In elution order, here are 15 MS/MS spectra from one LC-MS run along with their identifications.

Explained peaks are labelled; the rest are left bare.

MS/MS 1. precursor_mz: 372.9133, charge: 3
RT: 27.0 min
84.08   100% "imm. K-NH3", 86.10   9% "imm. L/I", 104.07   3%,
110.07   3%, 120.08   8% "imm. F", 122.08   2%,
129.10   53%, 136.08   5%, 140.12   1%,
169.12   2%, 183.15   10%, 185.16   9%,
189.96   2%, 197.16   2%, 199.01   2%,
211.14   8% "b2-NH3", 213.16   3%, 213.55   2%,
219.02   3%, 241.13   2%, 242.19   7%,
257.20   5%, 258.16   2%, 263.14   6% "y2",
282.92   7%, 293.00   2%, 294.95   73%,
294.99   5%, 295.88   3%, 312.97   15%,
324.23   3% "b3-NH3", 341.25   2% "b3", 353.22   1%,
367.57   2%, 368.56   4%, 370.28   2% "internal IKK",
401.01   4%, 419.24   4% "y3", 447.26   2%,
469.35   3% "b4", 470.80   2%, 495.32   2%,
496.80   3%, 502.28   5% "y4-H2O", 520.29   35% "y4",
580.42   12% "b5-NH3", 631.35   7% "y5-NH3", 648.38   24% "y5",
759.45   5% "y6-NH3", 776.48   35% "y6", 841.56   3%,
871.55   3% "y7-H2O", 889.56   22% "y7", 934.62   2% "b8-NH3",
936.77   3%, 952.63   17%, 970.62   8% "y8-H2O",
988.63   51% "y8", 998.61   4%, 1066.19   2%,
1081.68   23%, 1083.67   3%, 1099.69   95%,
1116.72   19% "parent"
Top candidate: KVIKKTRPF (confidence 99%)
PTMs: none | Calculated mass: 1115.7179 Da | Precursor mass error: +0.2 ppm | Explained intensity: 48% | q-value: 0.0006 | Order taken from the database: P8-F9

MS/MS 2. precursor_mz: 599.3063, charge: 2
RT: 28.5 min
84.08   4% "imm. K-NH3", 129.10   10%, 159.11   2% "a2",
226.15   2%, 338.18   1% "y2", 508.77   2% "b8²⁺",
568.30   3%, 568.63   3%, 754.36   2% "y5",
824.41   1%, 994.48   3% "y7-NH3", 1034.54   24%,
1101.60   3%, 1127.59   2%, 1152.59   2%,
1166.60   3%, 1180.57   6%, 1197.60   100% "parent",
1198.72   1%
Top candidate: SVKEMRERY (confidence 90%)
PTMs: none | Calculated mass: 1196.5972 Da | Precursor mass error: +0.7 ppm | Explained intensity: 65% | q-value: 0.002 | Order taken from the database: S1-E4, M5-E7

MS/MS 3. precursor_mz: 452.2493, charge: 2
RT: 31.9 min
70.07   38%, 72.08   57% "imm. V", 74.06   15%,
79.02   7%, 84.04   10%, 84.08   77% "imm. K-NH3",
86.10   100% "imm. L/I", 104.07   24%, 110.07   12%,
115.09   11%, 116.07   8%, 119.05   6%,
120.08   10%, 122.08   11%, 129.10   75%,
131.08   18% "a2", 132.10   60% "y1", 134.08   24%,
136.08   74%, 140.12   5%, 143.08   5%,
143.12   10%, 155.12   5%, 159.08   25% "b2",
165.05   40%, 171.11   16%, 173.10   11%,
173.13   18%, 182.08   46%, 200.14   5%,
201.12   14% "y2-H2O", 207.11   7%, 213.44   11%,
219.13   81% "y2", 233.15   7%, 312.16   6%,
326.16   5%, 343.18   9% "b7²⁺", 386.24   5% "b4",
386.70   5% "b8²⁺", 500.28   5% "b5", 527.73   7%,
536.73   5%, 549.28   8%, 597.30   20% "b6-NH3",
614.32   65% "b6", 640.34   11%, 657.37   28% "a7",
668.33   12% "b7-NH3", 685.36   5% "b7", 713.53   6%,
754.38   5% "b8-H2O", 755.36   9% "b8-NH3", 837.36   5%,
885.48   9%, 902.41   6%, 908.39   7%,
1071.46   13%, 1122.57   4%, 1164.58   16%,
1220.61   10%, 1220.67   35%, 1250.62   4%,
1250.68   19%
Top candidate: SAKVNNASL (confidence 99%)
PTMs: none | Calculated mass: 902.4821 Da | Precursor mass error: +2.1 ppm | Explained intensity: 47% | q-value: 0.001 | Order taken from the database: S1-A2, K3-V4

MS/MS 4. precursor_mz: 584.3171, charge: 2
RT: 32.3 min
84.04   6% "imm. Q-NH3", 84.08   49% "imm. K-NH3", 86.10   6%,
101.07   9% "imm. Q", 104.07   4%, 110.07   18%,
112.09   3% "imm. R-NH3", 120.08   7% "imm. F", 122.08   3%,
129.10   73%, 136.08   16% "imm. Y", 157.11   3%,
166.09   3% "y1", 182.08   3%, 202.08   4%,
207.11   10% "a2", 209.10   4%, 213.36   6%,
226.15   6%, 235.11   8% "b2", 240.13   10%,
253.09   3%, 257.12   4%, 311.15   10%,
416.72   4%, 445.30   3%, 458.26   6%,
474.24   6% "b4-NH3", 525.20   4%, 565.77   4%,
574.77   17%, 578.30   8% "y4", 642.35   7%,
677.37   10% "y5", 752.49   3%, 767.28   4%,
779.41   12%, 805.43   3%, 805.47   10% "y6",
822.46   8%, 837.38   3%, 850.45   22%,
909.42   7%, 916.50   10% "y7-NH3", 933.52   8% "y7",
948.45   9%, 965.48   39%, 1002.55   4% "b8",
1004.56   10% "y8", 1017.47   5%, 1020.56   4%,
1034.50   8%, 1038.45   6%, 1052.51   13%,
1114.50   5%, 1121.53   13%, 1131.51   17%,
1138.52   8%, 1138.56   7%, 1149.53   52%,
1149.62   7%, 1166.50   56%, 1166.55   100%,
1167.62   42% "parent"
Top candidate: YAQKVRQQF (confidence 90%)
PTMs: none | Calculated mass: 1166.6196 Da | Precursor mass error: +0.0 ppm | Explained intensity: 26% | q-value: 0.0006 | Order taken from the database: R6-Q8

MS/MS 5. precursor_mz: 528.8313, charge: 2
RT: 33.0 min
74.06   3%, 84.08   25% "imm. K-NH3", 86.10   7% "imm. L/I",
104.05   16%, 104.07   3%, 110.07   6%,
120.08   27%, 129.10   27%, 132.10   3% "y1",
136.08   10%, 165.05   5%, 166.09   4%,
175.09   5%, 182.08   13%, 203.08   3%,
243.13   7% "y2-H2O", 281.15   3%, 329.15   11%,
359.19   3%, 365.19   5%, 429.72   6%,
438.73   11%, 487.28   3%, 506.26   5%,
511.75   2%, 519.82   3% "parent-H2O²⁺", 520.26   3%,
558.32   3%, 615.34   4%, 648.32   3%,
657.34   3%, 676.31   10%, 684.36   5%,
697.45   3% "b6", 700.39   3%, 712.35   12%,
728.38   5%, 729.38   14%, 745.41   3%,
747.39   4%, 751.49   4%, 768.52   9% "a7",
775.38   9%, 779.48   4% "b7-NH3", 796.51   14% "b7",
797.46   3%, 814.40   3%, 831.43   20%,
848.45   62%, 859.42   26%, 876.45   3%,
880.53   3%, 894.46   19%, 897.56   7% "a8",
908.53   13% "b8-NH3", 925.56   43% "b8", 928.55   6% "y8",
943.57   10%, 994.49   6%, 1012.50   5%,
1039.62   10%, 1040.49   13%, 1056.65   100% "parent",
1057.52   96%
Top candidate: KGKRINVEL (confidence 90%)
PTMs: none | Calculated mass: 1055.6451 Da | Precursor mass error: +2.8 ppm | Explained intensity: 31% | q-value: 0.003 | Order taken from the database: G2-N6
Further peaks fit a co-eluting peptide: MARKAGNFY, 2+, precursor 529.27. Ions: 182.08 y1, 203.08 b2, 329.15 y2, 359.19 b3, 487.28 b4, 558.32 b5, 615.34 b6, 729.38 b7, 876.45 b8

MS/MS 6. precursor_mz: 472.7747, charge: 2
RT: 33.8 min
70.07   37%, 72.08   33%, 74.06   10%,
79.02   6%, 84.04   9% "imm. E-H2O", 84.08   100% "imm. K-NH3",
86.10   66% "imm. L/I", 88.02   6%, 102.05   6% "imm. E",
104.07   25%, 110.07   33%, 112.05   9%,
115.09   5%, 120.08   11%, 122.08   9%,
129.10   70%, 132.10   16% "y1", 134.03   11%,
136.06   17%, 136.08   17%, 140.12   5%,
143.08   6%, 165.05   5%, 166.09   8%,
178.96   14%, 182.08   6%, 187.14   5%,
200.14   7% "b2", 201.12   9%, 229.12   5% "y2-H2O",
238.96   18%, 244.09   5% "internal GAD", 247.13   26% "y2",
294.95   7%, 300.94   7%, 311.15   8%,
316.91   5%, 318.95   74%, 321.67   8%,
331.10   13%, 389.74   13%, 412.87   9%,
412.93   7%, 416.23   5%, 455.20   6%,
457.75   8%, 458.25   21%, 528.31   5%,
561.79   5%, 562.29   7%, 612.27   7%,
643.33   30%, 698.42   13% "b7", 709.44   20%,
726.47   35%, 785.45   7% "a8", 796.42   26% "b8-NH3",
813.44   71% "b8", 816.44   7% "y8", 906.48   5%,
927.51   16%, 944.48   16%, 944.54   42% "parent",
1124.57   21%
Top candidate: KAKEIGADL (confidence 95%)
PTMs: none | Calculated mass: 943.5338 Da | Precursor mass error: +1.1 ppm | Explained intensity: 36% | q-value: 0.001 | Order taken from the database: K3-A7

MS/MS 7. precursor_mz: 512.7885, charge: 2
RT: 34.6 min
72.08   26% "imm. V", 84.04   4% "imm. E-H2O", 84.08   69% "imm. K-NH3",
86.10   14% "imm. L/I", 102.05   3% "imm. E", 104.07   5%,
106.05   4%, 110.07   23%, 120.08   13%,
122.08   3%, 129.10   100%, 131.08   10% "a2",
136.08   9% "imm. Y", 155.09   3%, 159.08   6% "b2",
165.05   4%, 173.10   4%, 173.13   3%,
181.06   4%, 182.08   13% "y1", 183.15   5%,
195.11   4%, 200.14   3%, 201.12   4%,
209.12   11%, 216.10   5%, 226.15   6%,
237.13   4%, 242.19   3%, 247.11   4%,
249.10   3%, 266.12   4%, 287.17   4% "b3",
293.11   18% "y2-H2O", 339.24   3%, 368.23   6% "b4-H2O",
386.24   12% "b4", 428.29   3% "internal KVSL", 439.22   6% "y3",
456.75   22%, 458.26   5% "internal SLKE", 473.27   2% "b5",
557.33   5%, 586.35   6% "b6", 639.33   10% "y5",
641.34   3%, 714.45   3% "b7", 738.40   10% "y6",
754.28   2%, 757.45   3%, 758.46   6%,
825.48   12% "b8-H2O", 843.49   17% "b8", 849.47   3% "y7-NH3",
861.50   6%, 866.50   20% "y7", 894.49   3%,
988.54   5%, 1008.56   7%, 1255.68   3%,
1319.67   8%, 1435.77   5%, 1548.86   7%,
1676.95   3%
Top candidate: SAKVSLKEY (confidence 99%)
PTMs: none | Calculated mass: 1023.5601 Da | Precursor mass error: +2.3 ppm | Explained intensity: 48% | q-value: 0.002 | Order taken from the database: S1-A2

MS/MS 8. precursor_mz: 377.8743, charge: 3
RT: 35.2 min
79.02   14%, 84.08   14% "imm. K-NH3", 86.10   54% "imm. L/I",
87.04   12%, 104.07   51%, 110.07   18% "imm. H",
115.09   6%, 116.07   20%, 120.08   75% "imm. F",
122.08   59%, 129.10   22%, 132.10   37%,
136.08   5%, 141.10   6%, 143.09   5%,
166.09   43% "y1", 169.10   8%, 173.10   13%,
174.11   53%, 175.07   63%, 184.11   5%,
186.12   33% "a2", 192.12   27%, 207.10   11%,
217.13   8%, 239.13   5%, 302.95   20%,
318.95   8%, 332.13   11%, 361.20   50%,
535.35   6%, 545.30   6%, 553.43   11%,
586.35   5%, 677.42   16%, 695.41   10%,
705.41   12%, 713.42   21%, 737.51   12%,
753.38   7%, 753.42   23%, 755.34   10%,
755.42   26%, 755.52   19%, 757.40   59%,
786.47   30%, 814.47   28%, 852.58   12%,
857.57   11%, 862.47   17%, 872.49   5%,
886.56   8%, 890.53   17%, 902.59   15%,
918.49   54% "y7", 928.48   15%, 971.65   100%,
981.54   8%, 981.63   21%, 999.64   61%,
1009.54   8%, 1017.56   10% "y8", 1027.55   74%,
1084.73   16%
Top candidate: NVHRIKSMF (confidence 90%)
PTMs: none | Calculated mass: 1130.6019 Da | Precursor mass error: -0.7 ppm | Explained intensity: 20% | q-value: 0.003 | Order taken from the database: H3-M8

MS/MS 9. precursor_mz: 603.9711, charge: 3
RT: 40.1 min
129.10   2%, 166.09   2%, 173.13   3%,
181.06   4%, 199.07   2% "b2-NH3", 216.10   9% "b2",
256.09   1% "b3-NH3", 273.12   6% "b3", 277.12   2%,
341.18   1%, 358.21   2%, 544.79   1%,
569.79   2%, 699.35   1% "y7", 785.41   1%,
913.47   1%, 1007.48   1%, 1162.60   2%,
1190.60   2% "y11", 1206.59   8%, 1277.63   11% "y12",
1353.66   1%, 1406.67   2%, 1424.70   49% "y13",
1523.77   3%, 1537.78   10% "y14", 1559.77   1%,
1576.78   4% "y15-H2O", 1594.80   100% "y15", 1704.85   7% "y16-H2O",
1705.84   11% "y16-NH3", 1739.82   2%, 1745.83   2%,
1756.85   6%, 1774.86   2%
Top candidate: SQGIFSSRTFHRAASSA (confidence 90%)
PTMs: none | Calculated mass: 1808.8918 Da | Precursor mass error: -0.2 ppm | Explained intensity: 80% | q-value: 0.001 | Order taken from the database: S1-Q2, S7-F10, H11-A17

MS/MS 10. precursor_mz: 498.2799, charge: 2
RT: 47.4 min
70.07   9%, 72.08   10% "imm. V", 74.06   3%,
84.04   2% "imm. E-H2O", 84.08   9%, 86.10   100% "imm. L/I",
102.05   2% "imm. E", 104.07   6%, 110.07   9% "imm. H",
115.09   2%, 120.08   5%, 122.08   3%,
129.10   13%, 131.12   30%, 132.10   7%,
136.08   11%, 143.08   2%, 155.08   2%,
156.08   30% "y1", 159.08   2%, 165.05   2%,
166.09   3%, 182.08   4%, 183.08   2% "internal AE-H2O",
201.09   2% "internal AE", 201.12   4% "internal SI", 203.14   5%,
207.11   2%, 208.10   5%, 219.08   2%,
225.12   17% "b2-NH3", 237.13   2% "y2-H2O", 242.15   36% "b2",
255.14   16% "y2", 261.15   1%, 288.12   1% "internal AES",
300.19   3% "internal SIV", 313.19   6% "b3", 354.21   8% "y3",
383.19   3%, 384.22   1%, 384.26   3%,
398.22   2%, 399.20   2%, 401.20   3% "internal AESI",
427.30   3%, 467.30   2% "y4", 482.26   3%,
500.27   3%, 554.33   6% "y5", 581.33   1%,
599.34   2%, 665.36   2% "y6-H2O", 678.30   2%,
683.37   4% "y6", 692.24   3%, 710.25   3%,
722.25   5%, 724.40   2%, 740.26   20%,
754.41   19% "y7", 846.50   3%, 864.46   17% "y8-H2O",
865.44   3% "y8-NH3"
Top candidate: LQAESIVVH (confidence 99%)
PTMs: none | Calculated mass: 994.5447 Da | Precursor mass error: +0.5 ppm | Explained intensity: 62% | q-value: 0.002 | Order taken from the database: L1-Q2

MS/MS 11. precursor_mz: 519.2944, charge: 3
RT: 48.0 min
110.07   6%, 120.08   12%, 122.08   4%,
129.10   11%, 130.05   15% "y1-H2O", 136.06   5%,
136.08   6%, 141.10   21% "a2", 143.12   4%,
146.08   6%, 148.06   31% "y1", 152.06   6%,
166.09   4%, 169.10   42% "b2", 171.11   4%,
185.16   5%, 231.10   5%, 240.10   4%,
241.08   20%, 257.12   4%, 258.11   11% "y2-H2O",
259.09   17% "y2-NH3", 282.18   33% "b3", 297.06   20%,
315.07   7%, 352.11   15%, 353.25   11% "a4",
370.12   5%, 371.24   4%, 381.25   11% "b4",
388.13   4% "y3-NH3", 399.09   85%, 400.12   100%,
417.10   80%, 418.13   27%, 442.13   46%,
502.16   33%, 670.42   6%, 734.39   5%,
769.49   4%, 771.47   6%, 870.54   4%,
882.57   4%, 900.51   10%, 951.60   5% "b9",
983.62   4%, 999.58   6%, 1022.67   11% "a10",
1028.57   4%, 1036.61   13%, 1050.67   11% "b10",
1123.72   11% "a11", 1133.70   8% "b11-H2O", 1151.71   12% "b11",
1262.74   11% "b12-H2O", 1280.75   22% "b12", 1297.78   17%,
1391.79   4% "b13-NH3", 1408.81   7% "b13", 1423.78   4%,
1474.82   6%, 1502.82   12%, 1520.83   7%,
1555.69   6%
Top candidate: PALVSKKLNVTEQE (confidence 99%)
PTMs: none | Calculated mass: 1554.8617 Da | Precursor mass error: -0.2 ppm | Explained intensity: 32% | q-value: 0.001 | Order taken from the database: P1-A2, S5-N9

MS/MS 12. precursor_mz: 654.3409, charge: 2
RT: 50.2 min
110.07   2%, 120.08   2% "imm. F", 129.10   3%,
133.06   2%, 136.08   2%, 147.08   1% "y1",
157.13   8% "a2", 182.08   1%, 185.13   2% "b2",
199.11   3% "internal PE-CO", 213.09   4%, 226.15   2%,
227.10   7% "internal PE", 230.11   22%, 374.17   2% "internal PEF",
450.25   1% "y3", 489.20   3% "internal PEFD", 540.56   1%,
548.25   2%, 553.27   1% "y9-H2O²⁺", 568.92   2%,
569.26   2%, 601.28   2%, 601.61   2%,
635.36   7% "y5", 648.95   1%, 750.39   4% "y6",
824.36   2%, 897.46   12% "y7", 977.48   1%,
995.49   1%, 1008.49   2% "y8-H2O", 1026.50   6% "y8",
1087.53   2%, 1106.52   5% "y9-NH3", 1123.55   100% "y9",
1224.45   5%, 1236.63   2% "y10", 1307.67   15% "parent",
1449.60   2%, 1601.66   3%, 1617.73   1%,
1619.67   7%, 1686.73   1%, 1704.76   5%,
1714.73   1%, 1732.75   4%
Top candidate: ALPEFDGKRFQ (confidence 99%)
PTMs: none | Calculated mass: 1306.6670 Da | Precursor mass error: +0.2 ppm | Explained intensity: 68% | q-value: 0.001 | Order taken from the database: G7-K8, R9-F10

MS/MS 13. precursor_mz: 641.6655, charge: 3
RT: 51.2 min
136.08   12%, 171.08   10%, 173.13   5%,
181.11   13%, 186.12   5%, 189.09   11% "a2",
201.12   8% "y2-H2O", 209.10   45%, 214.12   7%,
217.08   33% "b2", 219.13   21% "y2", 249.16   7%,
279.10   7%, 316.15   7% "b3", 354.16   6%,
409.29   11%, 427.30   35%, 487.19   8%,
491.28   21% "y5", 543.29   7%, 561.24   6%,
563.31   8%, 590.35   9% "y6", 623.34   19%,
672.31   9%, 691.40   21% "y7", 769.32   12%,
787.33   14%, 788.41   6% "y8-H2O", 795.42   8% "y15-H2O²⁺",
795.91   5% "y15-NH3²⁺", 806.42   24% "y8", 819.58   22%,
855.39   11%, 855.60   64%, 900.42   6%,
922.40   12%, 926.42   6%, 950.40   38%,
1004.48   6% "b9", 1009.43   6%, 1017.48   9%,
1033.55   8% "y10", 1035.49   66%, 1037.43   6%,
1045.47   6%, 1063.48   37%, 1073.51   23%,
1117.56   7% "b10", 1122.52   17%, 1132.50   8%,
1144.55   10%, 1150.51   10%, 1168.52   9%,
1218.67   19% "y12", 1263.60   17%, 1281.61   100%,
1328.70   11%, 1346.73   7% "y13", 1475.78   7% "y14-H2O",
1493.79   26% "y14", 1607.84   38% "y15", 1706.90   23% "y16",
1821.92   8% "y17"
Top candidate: TDVNFQGKNLDTVKGSSL (confidence 99%)
PTMs: none | Calculated mass: 1921.9745 Da | Precursor mass error: +0.1 ppm | Explained intensity: 30% | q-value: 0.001 | Order taken from the database: G7-K8, K14-S16, S17-L18
Further peaks fit a co-eluting peptide: HAYDGKDYISL, 2+, precursor 641.31. Ions: 209.10 b2, 487.19 b4, 672.31 b6, 787.33 b7, 950.40 b8, 1063.48 b9, 1073.51 y9, 1144.55 y10, 1150.51 b10

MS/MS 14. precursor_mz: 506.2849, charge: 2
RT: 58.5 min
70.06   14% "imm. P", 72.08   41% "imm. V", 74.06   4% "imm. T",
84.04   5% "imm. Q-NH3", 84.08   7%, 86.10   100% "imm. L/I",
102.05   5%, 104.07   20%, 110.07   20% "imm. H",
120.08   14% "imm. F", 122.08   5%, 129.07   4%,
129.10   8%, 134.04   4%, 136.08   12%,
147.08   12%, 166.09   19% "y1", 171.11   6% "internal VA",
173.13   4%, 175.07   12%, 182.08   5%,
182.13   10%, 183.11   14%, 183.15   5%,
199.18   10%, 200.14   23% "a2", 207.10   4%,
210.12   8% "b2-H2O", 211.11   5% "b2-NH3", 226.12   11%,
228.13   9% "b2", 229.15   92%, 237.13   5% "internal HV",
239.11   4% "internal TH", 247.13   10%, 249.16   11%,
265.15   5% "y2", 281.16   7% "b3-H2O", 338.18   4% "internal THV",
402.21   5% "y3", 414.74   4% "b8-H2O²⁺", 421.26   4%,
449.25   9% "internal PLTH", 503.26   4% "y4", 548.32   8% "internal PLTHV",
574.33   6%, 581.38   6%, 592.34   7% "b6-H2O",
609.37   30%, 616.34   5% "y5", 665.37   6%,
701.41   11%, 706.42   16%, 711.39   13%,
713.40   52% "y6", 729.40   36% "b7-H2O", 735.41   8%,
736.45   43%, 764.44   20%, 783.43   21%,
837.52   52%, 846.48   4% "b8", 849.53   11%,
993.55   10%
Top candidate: QVAPLTHVF (confidence 99%)
PTMs: none | Calculated mass: 1010.5549 Da | Precursor mass error: +0.3 ppm | Explained intensity: 45% | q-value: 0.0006 | Order taken from the database: Q1-V2

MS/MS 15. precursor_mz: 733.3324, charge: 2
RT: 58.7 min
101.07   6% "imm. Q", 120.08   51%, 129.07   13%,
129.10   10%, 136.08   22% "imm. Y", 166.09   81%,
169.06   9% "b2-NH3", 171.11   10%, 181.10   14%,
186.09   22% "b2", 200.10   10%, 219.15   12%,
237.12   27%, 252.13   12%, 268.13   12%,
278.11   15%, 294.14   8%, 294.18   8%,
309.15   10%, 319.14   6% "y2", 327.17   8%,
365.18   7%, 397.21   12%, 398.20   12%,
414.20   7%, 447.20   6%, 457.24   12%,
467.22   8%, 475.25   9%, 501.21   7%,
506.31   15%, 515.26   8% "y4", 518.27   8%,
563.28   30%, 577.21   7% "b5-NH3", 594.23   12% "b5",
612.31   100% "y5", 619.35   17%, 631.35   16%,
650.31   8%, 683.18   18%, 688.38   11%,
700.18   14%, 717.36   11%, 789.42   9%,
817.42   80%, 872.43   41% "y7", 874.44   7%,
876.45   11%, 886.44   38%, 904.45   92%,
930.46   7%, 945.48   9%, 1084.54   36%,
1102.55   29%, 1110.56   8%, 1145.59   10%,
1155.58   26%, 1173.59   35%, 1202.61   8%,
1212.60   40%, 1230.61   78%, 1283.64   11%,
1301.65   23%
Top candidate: GQYNMPYPPVYH (confidence 90%)
PTMs: none | Calculated mass: 1464.6496 Da | Precursor mass error: +0.4 ppm | Explained intensity: 18% | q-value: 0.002 | Order taken from the database: G1-Q2, Y3-M5, P6-Y7, P9-V10, Y11-H12

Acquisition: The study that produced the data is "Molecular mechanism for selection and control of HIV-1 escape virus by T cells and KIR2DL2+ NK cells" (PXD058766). The study covers Homo sapiens and Human immunodeficiency virus 1. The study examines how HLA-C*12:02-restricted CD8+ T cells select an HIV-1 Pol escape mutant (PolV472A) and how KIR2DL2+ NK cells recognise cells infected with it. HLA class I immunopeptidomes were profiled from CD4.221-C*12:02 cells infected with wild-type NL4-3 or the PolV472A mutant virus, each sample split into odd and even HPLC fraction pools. Experimental condition: strain: CD4.221-C*12:02; material: B lymphoblastoid cells; treatment: HIV-1 NL4-3 infection; genotype: virus wild type; time: 3 days post infection; extract: HLA class I peptides (W6/32 immunoprecipitation); fraction: odd fraction pool. Protease treatment was omitted before the peptides were measured. The instrument in this experiment was Q Exactive HF.